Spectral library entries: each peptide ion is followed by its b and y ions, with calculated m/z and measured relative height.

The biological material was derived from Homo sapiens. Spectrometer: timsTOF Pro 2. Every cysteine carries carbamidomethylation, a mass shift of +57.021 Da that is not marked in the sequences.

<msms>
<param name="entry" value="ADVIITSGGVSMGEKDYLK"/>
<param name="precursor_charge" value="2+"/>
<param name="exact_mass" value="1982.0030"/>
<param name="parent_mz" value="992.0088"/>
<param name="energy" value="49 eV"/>
<mz>286.1397 399.2238 423.2602 852.4462 913.4989 983.4866 1070.5187 1226.6085 1283.6300 1370.6620 1560.7574 1584.7938</mz>
<intensity>50 88 99 70 100 55 60 66 47 40 64 80</intensity>
<annotation>"b3" "b4" "y3" "y7" "b10" "y8" "y9" "y11" "y12" "y13" "b16" "y15"</annotation>
</msms>

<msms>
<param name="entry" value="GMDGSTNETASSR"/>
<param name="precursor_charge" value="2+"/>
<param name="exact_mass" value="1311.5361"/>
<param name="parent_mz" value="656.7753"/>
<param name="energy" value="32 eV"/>
<mz>304.0962 349.1830 420.2201 448.1497 521.2678 549.1973 650.3104 663.2403 764.3533 792.2828 865.4010 893.3306 952.4330 964.3677 1009.4545 1124.4814</mz>
<intensity>75 79 32 44 89 83 100 58 67 40 70 34 76 55 74 99</intensity>
<annotation>"b3" "y3" "y4" "b5" "y5" "b6" "y6" "b7" "y7" "b8" "y8" "b9" "y9" "b10" "y10" "y11"</annotation>
</msms>

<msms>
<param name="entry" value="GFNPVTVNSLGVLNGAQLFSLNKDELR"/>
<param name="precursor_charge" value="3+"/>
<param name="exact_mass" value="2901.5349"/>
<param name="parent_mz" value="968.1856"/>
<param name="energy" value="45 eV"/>
<mz>319.1401 417.2456 515.2612 616.3090 715.3774 937.5101 974.5266 1094.5897 1144.1239 1194.6477 1244.1819 1292.7083</mz>
<intensity>74 46 94 84 49 50 38 59 68 84 66 100</intensity>
<annotation>"b3" "y3" "b5" "b6" "b7" "y17++" "y8" "y20++" "y21++" "y22++" "y23++" "y24++"</annotation>
</msms>